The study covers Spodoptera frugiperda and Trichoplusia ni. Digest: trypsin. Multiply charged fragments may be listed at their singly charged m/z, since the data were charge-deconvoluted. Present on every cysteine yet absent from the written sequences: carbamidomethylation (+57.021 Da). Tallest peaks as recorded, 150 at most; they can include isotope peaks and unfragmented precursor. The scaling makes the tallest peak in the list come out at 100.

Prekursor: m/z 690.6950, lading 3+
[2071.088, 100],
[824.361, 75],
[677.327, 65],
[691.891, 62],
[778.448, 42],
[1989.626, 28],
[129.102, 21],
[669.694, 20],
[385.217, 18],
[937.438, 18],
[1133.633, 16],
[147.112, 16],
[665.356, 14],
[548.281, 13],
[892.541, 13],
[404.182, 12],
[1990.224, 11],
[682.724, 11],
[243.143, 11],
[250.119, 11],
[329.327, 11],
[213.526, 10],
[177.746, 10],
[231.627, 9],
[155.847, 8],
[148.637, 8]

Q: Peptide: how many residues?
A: 16 residues.

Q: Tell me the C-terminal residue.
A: K (lysine).

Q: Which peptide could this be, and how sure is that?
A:
1) RIDYEM(+15.99)LNQLINKFEK	very strong

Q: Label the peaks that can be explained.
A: y1-18 129.102, y1 147.112, int(NK) 243.143, b3 385.217, b4 548.281, y5 665.356, b5 677.327, y6 778.448, b6 824.361, b7 937.438, y9 1133.633

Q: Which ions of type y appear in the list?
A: y1, y5, y6 and y9.

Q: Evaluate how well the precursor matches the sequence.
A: The theoretical m/z is 690.6945, which gives an error of +0.8 ppm.

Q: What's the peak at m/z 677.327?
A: Peak at m/z 677.327, assigned b5: the first 5 residues (RIDYE), charge 1+.

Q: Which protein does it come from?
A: Glucose-6-phosphate 1-dehydrogenase (LOC113501060, A0A7E5WBQ7, Trichoplusia ni), residues 94 to 109 (not unique: other genes encoding it, 1).